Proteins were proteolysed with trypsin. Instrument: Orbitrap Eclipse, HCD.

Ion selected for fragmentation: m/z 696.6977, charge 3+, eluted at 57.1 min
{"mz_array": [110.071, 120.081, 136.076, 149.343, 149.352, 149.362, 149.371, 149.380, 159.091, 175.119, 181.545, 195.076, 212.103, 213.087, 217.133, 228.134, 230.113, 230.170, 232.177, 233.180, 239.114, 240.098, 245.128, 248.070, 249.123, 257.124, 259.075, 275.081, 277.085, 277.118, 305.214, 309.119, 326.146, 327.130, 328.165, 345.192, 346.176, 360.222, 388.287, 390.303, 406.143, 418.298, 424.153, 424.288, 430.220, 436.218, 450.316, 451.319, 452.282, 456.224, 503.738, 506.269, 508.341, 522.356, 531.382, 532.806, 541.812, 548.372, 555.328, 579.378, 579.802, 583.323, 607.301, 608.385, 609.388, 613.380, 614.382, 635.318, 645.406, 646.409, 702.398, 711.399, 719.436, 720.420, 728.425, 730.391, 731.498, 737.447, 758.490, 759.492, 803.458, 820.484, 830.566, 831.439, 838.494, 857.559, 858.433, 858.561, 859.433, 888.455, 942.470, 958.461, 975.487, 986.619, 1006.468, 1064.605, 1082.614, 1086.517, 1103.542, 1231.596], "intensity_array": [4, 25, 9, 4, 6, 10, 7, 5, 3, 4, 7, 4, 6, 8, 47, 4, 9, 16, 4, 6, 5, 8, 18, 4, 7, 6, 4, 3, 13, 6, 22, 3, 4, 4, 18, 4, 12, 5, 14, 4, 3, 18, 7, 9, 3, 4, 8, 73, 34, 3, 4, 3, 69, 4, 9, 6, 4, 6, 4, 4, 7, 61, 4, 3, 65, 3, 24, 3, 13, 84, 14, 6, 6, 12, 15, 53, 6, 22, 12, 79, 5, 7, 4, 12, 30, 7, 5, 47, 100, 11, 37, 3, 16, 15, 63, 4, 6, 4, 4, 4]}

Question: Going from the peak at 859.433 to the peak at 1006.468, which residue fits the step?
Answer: The two peaks differ by 147.035; this matches methionine (M) with oxidation, residue mass 147.035.

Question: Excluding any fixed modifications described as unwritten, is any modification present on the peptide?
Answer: Yes. Modification(s): a TMTpro tag on the N-terminus, oxidation on M5 and a TMTpro tag on K12.

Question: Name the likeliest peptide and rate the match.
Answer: [+304.2071]-FMFEM[+15.9949]PFTQTGK[+304.2071], 99%

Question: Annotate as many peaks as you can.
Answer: 120.08 is immonium F, 212.10 is TQ-H2O internal, 217.13 is PF-CO internal, 230.11 is TQ internal, 245.13 is PF internal, 249.12 is FT internal, 259.08 is EM[+15.9949]-H2O internal, 277.09 is EM[+15.9949] internal, 277.12 is FE internal, 305.21 is tag ion, 328.17 is PFT-H2O internal, 346.18 is PFT internal, 360.22 is y4-H2O 2+, 406.14 is FEM[+15.9949]-H2O internal, 424.15 is FEM[+15.9949] internal, 424.29 is a1, 451.32 is y1, 452.28 is b1, 508.34 is y2, 532.81 is y7-H2O 2+, 541.81 is y7 2+, 555.33 is a2, 583.32 is b2, 609.39 is y3, 702.40 is a3, 719.44 is y4-H2O, 720.42 is y4-NH3, 730.39 is b3, 737.45 is y4, 820.48 is y5-H2O, 831.44 is a4, 838.49 is y5, 859.43 is b4, 942.47 is b5-CH4SO, 1006.47 is b5, 1064.61 is y7-H2O, 1082.61 is y7

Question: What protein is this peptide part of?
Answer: Dedicator of cytokinesis protein 9 (Dock9, Q8BIK4), residues 1882 to 1893.